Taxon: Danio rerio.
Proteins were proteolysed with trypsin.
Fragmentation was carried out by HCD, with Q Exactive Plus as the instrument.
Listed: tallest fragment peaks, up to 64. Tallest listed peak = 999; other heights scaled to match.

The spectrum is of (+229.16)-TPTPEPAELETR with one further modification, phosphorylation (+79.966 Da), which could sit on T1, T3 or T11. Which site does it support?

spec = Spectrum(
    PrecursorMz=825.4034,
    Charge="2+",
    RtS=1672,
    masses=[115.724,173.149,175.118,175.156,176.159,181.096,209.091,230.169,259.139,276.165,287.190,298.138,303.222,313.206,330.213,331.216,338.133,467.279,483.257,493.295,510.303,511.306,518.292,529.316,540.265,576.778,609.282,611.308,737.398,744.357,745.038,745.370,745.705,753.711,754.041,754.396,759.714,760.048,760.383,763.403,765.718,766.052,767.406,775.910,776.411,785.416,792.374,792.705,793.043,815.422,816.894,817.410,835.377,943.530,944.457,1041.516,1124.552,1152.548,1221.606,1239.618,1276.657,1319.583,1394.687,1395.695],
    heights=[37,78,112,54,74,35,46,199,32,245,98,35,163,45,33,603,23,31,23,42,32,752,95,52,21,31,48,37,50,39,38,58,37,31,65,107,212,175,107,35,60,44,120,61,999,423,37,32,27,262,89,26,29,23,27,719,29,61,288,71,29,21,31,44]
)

Ion evidence (b1 at 331.216 and y11 at 1319.583) fits T3, not T1. The signal assigned to y2 at 276.165, y7 at 815.422 and y9 at 1041.516 is compatible with T3 and not with T11. The modification sits at T3, so the peptide is (+229.16)-TPT(+79.97)PEPAELETR.

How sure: 99%
Identified fragments: 175.118 -> y1 +R, 276.165 -> y2 +T, 518.292 -> y4 +LE, 815.422 -> y7 +PAE, 944.457 -> y8 +E, 1041.516 -> y9 +P, 1319.583 -> y11 +PT(+79.97), 331.216 -> b1 +(+229.16)-T, 609.282 -> b3 +PT(+79.97), 835.377 -> b5 +PE, 259.139 -> y2-NH3, 1124.552 -> y10-H3PO4, 1221.606 -> y11-H3PO4, 611.308 -> y11-H3PO4^2, 511.306 -> b3-H3PO4, 737.398 -> b5-H3PO4, 1276.657 -> b10-H3PO4, 303.222 -> a1, 776.411 -> p-H3PO4^2, 298.138 -> internal EPA, 540.265 -> internal PAELE, 230.169 -> cleaved tag